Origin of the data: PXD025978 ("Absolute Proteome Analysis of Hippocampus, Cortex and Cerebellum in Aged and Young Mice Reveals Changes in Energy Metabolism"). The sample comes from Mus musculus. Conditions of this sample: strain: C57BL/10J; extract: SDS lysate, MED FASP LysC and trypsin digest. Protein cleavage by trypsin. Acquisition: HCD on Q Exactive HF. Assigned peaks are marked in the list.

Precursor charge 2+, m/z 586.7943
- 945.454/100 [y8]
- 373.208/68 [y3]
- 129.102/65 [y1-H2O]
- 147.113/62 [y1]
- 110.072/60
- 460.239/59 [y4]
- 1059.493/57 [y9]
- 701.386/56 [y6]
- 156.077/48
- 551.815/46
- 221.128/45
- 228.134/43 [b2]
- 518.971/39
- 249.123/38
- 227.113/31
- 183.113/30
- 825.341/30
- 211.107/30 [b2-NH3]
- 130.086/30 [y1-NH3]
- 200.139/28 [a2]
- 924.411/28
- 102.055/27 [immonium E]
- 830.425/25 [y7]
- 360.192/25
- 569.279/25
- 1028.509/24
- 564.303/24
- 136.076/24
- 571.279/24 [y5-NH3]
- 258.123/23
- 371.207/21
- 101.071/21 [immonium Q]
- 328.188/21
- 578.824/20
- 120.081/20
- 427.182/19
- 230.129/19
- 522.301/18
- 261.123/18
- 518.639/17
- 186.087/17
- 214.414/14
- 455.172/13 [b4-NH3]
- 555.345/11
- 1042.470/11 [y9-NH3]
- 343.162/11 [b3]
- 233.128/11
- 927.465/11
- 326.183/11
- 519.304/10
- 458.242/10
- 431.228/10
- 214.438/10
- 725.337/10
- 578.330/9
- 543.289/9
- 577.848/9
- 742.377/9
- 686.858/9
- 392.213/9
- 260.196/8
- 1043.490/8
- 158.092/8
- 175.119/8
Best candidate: LNDELQSPEK (prob. 0.99)
Calculated mass: 1171.5721 Da | Precursor error: +1.7 ppm | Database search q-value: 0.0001 | Taxon: Mus musculus | Observed mass: 1171.574 Da | Order not fixed by the main ion series: L5-Q6, P8-E9